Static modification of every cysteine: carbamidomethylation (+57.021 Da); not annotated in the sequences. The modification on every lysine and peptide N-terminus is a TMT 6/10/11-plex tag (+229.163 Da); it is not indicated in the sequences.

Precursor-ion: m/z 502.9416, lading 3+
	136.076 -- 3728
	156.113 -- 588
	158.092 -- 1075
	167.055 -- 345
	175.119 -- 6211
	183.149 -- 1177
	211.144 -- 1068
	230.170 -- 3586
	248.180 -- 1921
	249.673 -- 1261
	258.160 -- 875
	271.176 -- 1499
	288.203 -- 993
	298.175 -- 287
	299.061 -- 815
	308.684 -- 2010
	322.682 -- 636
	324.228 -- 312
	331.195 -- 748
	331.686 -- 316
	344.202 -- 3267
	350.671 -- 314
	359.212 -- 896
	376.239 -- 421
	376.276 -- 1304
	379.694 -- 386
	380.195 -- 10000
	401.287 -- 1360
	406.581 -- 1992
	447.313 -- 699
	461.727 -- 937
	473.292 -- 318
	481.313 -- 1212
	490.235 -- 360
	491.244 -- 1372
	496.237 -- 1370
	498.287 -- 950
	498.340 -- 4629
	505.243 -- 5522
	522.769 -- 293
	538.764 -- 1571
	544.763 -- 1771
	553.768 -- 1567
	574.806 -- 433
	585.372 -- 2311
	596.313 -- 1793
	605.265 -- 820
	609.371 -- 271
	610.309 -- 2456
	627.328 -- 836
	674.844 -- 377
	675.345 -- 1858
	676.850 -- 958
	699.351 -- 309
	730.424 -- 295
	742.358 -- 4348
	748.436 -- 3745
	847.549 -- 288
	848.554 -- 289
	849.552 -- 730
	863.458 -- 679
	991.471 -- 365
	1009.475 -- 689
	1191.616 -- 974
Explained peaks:
- 175.119: y1 +R
- 288.203: y2 +I
- 401.287: y3 +L
- 498.340: y4 +P
- 249.673: y4²⁺
- 585.372: y5 +S
- 748.436: y6 +Y
- 863.458: y7 +D
- 574.806: y9²⁺ +RE
- 359.212: b1 +E
- 258.160: b2²⁺ +R
- 322.682: b3²⁺ +E
- 380.195: b4²⁺ +D
- 461.727: b5²⁺ +Y
- 1009.475: b6 +S
- 505.243: b6²⁺
- 553.768: b7²⁺ +P
- 610.309: b8²⁺ +L
- 158.092: y1-NH3
- 271.176: y2-NH3
- 481.313: y4-NH3
- 730.424: y6-H2O
- 498.287: b2-NH3
- 627.328: b3-NH3
- 742.358: b4-NH3
- 991.471: b6-H2O
- 496.237: b6-H2O²⁺
- 544.763: b7-H2O²⁺
- 183.149: internal PL-CO
- 211.144: internal PL
- 298.175: internal SPL
- 324.228: internal PLI
- 136.076: immonium Y
- 230.170: intact tag
Proposed sequence: EREDYSPLIR (high, 99%)
Intensity explained: 71%; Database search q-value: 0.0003; From protein: Ubiquitin-protein ligase E3A (UBE3A, Q05086); Protein positions: 142-151; Order taken from the database: none

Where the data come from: Source species: Homo sapiens. Sample details: material: lung tissue; clinical group: never-smoker lung adenocarcinoma without EGFR or ALK alteration; extract: tryptic peptides, high-pH reversed-phase fraction, global proteome; fraction: 18. The digesting enzyme was trypsin. The mass spectrometer used was Q Exactive, with HCD as the fragmentation method.